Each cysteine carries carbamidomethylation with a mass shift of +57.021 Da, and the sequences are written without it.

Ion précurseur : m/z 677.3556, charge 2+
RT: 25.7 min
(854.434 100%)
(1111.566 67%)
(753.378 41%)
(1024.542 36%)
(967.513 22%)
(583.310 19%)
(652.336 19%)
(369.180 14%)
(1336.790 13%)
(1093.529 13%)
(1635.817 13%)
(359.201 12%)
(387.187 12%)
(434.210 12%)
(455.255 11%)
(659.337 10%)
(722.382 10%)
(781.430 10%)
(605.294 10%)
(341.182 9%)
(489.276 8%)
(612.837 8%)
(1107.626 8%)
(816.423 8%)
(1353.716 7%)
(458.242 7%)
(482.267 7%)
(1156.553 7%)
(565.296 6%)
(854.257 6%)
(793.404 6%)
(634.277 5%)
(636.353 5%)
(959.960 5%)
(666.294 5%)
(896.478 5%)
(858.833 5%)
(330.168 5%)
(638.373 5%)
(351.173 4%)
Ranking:
- ELSGITTYVADGK (prob. 0.99)
Molecular formula: C59H96N14O22; Calculated monoisotopic mass: 1352.6824 Da; Precursor mass error: +10.5 ppm; Share of listed intensity explained: 62%; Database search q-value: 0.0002; Observed mass: 1352.697 Da; Residues whose order the peaks leave open: V9-K13
Marked peaks: 330.168 -> b3, 369.180 -> b4-H2O, 387.187 -> b4, 482.267 -> b5-H2O, 489.276 -> y5, 583.310 -> b6-H2O, 612.837 -> y12^2, 652.336 -> y6, 753.378 -> y7, 854.434 -> y8, 967.513 -> y9, 1024.542 -> y10, 1111.566 -> y11

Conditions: The sample was taken from Phytophthora nicotianae. Recorded for this sample: material: zoospore flagella membrane fraction; time: zoospore stage; medium: V8 liquid medium, then 2% water agar for 7 days, zoospores released in water; extract: membrane-enriched (Mem-PER), SDS-PAGE gel band in-gel tryptic digest. Protease: trypsin. Instrument | timsTOF Pro.